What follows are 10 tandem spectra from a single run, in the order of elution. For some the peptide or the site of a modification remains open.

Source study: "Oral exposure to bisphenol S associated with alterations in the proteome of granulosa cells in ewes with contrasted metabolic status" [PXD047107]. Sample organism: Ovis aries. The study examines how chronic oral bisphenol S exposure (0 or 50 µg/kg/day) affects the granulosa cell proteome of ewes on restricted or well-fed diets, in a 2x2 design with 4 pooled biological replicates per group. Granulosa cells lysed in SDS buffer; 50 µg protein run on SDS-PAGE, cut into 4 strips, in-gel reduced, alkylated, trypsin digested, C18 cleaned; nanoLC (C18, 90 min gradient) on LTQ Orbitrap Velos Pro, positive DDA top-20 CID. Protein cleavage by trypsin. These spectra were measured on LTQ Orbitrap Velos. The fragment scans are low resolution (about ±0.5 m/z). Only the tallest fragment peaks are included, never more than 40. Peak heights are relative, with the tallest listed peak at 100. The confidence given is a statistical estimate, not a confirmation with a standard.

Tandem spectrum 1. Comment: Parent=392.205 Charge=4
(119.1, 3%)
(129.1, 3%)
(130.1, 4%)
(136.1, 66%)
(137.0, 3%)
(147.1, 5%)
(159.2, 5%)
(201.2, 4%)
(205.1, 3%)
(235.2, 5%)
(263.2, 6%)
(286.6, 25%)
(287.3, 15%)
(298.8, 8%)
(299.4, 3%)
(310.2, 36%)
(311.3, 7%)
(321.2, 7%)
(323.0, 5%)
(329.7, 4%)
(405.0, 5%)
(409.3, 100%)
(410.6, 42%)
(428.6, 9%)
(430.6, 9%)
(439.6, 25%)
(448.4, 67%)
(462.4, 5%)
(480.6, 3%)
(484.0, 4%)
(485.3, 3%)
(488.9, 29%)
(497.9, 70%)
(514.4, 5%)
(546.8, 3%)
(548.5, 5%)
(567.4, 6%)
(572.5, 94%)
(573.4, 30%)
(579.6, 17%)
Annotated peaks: {"147.1": "y1", "310.2": "y2", "409.3": "y3", "572.5": "y4", "286.6": "y4(2+)", "448.4": "b7(2+)", "497.9": "b8(2+)", "579.6": "b9(2+)", "129.1": "y1-H2O", "130.1": "y1-NH3", "488.9": "b8-H2O(2+)", "136.1": "Imm-Y", "573.4": "y4 iso1"}
Proposed peptides: {"(+57.02)-SRKESYSVYVYK": "35%", "SRK(+57.02)ESYSVYVYK": "30%", "SRKE(+57.02)SYSVYVYK": "5%"}
Positional isomers that this scan does not fully resolve.
Neutral mass: 1564.791 Da

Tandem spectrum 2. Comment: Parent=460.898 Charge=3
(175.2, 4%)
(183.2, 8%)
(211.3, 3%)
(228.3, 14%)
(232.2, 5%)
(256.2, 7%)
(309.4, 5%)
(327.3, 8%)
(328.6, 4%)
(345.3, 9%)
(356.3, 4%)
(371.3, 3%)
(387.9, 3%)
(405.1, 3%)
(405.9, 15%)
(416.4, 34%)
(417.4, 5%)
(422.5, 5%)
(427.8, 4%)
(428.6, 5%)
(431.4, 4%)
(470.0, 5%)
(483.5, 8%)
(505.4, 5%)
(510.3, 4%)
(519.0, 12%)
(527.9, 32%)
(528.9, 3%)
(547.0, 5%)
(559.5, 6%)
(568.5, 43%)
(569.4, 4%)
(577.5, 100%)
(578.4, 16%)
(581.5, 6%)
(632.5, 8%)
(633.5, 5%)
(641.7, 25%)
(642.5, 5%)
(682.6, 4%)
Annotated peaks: {"175.2": "y1", "232.2": "y2", "345.3": "y3", "416.4": "y4", "405.9": "y8(2+)", "527.9": "y10(2+)", "577.5": "y11(2+)", "641.7": "y12(2+)", "228.3": "b2", "483.5": "b9(2+)", "568.5": "y11-H2O(2+)", "211.3": "b2-NH3", "309.4": "b3-H2O", "519.0": "b10(2+) or y10-H2O(2+)", "417.4": "y4 iso1"}
Proposed peptides: {"VKVDEVGAEALGR, carrying a calcium ion in place of two protons (+37.947 Da) at an undetermined site": "90%"}
Neutral mass: 1379.672 Da

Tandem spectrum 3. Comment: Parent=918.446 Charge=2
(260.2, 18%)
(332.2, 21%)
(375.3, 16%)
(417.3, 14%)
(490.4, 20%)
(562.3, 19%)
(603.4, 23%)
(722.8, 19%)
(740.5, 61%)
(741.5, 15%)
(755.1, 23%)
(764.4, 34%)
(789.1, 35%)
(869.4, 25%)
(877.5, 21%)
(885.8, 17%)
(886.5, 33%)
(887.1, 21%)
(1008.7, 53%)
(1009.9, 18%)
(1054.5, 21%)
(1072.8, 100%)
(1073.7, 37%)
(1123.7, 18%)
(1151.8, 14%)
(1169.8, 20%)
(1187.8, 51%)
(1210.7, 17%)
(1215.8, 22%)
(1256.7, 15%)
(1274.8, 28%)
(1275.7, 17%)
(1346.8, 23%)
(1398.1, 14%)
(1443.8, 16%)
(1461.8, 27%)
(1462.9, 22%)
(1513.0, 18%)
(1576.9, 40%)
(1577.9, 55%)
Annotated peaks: {"260.2": "y2", "375.3": "y3", "490.4": "y4", "603.4": "y5", "740.5": "y6", "1072.8": "y9", "1187.8": "y10", "1274.8": "y11", "755.1": "y13(2+)", "869.4": "y15(2+)", "562.3": "b5", "764.4": "b7", "1346.8": "b12", "1461.8": "b13", "1576.9": "b14", "789.1": "b14(2+)", "1256.7": "y11-H2O", "1215.8": "b11-H2O", "1443.8": "b13-H2O", "741.5": "y6 iso1", "1073.7": "y9 iso1", "1275.7": "y11 iso1", "1462.9": "b13 iso1"}
Proposed peptides: {"VLDSFSN(+0.98)GM(+15.99)KHLDDLK": "98%"}
Calculated monoisotopic mass: 1834.8771 Da | Matched intensity: 63% | Bond coverage: 10 of 15 | Neutral mass: 1834.877 Da

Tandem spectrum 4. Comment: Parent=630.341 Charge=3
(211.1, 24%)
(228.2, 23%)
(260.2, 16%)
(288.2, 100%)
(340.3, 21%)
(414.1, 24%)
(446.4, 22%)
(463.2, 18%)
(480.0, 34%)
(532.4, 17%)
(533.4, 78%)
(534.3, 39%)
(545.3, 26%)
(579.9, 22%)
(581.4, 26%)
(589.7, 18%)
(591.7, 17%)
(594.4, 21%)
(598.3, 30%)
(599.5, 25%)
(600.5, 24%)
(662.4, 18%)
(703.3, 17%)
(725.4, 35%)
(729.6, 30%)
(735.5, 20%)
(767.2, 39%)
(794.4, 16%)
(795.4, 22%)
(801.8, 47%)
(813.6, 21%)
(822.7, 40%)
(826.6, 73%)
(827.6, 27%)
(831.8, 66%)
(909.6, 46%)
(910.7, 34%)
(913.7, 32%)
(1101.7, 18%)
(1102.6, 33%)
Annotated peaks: {"288.2": "y2", "545.3": "y4", "729.6": "y6", "826.6": "y7", "414.1": "y7(2+)", "913.7": "y8", "767.2": "y13(2+)", "831.8": "y14(2+)", "228.2": "b2", "598.3": "b5", "735.5": "b6", "532.4": "b9(2+)", "801.8": "b14(2+)", "211.1": "b2-NH3", "480.0": "b8-H2O(2+)", "827.6": "y7 iso1"}
Proposed peptides: {"VQELQDKLSPLAQELR and a sodium ion in place of a proton (+21.982 Da), position not fixed by the fragments": "90%"}
Neutral mass: 1888.001 Da

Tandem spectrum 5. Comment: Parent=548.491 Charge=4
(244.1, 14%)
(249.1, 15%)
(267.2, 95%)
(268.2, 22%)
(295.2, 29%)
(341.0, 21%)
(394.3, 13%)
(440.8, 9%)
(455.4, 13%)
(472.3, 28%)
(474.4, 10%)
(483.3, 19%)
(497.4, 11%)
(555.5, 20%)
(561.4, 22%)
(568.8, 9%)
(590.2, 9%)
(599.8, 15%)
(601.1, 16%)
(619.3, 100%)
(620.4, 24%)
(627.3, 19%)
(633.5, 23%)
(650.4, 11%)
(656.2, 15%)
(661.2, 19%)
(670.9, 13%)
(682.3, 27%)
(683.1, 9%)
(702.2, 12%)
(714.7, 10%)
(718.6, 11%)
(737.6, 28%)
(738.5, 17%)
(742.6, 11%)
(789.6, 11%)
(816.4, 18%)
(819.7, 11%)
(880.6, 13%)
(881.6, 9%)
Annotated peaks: {"244.1": "y2", "472.3": "y4", "619.3": "y5", "718.6": "y6", "789.6": "y7", "599.8": "y11(2+)", "656.2": "y12(2+)", "742.6": "y14(2+)", "682.3": "y18(3+)", "295.2": "b2", "561.4": "b4", "440.8": "b7(2+)", "497.4": "b8(2+)", "633.5": "b11(2+)", "702.2": "b12(2+)", "737.6": "b13(2+)", "267.2": "a2", "620.4": "y5 iso1"}
Proposed peptides: {"FFEHFGDLSNADAVM(+15.99)NNPK, carrying a sodium ion in place of a proton (+21.982 Da) at an undetermined site": "90%"}
Neutral mass: 2189.935 Da

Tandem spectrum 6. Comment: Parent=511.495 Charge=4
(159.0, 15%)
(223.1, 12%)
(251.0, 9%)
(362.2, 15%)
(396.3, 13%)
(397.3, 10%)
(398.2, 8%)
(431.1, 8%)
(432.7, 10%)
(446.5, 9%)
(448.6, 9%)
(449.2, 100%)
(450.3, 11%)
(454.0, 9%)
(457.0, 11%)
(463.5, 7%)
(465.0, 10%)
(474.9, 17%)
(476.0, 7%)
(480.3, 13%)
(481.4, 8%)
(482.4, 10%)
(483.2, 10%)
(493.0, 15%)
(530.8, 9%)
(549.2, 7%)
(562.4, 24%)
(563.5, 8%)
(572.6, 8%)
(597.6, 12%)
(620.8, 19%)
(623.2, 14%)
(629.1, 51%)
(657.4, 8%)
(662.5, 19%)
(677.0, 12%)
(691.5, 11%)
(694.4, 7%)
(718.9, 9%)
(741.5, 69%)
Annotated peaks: {"362.2": "y3", "449.2": "y4", "562.4": "y5", "691.5": "y6", "480.3": "y8(2+)", "572.6": "y10(2+)", "620.8": "y11(2+)", "694.4": "y12(2+)", "159.0": "b2", "677.0": "b13(2+)", "741.5": "b14(2+)", "450.3": "y4 iso1", "563.5": "y5 iso1"}
Proposed peptides: {"SAPSVTLFPPSTEELSTNK + a calcium ion in place of two protons (+37.947 Da) (site open)": "90%"}
Neutral mass: 2041.951 Da

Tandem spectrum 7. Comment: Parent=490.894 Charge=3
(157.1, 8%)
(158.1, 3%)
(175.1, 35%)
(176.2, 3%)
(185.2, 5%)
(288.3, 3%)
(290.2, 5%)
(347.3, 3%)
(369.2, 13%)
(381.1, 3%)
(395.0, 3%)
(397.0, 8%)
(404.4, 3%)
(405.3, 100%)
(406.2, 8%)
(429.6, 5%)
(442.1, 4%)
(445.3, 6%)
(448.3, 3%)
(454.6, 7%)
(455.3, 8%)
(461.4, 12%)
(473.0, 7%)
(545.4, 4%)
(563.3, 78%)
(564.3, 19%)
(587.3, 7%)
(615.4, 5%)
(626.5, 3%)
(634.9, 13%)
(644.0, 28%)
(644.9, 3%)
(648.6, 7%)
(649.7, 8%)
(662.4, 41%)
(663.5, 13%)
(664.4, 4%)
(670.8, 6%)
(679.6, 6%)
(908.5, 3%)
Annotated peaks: {"175.1": "y1", "290.2": "y2", "563.3": "y4", "662.4": "y5", "587.3": "y9(2+)", "644.0": "y10(2+)", "185.2": "b2", "445.3": "b4", "405.3": "b7(2+)", "908.5": "b8", "634.9": "y10-H2O(2+)", "157.1": "a2 or y1-H2O", "564.3": "y4 iso1", "663.5": "y5 iso1"}
Proposed peptides: {"LALFNPDVSWDR + a calcium ion in place of two protons (+37.947 Da) (site open)": "90%"}
Neutral mass: 1469.660 Da

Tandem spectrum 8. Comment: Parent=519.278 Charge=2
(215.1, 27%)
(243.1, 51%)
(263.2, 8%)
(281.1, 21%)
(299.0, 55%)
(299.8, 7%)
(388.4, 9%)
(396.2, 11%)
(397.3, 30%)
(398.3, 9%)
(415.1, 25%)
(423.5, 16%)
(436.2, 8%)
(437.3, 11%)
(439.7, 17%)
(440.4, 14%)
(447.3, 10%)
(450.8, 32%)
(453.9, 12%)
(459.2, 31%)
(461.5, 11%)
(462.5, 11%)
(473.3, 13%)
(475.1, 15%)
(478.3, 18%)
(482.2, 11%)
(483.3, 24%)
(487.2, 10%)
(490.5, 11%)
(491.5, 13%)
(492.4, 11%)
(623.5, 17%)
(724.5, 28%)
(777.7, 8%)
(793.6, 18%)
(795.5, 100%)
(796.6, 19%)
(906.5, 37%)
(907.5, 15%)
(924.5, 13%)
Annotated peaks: {"396.2": "y3", "623.5": "y5", "724.5": "y6", "795.5": "y7", "924.5": "y8", "243.1": "b2", "415.1": "b4", "793.6": "b7", "906.5": "b8", "397.3": "b4-H2O", "215.1": "a2", "398.3": "b4-H2O iso1", "796.6": "y7 iso1", "907.5": "b8 iso1"}
Proposed peptides: {"LEATINELI, carrying a sodium ion in place of a proton (+21.982 Da) at an undetermined site": "90%"}
Neutral mass: 1036.541 Da

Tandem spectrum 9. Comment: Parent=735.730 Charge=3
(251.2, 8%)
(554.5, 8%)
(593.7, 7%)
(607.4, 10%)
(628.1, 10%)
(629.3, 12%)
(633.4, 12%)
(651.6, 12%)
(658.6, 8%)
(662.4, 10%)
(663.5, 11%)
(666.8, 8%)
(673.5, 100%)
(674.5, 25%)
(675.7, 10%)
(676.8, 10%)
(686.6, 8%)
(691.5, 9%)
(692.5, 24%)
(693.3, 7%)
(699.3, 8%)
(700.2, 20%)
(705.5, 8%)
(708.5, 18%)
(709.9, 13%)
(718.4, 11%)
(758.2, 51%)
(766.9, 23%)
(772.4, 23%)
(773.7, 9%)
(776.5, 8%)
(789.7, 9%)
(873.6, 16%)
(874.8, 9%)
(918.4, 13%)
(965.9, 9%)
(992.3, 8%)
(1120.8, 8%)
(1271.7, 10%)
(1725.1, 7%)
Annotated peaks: {"673.5": "y6", "873.6": "y8", "666.8": "b13(2+)", "766.9": "b15(2+)", "758.2": "b15-H2O(2+)", "708.5": "b14-H2O(2+) or y14-H2O(2+)", "772.4": "y7 or b7", "674.5": "y6 iso1", "874.8": "y8 iso1"}
Proposed peptides: {"ISLPFVN(+0.98)SSVSSLTVPSSNIR": "35%"}
Neutral mass: 2204.168 Da

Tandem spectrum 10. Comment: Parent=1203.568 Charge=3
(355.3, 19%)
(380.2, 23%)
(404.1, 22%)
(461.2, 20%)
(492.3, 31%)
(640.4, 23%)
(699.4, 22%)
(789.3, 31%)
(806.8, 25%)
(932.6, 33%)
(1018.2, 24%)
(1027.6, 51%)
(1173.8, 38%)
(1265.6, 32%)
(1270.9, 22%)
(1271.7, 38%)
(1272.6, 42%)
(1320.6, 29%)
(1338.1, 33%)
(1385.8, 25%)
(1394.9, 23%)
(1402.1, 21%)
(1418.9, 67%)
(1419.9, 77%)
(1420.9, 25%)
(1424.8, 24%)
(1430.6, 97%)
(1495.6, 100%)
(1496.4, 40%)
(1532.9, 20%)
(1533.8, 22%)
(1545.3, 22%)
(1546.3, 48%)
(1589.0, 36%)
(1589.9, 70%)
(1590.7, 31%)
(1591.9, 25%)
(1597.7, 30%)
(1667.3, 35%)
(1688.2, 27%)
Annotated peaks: {"355.3": "y3", "699.4": "y6", "1027.6": "y9", "1271.7": "y11", "1418.9": "y12", "1589.0": "y14", "1018.2": "y18(2+)", "1173.8": "y20(2+)", "806.8": "y21(3+)", "1338.1": "y23(2+)", "1495.6": "y26(2+)", "1667.3": "y30(2+)", "1688.2": "y15 or b30-NH3(2+)"}
Proposed peptides: {"FQSSAVMALQEAC(+57.02)EAYLVGLFEDTNLC(+57.02)AIHAK and a sodium ion in place of a proton (+21.982 Da), position not fixed by the fragments": "40%"}
Neutral mass: 3607.682 Da